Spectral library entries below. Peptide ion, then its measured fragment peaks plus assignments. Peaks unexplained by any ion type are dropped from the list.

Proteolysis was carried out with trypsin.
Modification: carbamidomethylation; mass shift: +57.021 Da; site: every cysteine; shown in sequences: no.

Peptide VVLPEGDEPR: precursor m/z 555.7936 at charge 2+
86.094,358 imm. L/I
158.090,107 y1-NH3
171.149,515 a2
175.115,390 y1
199.141,588 b2
245.072,143 int(DE)
255.145,179 y2-NH3
272.170,1000 y2
312.224,108 b3
399.149,179 int(PEGD)
400.190,251 y7++
401.208,217 y3
528.185,107 int(PEGDE)
573.269,360 y5
684.301,107 y6-H2O
702.307,860 y6
782.340,146 y7-NH3
799.360,824 y7
912.445,179 y8
Confidence in the match: near certain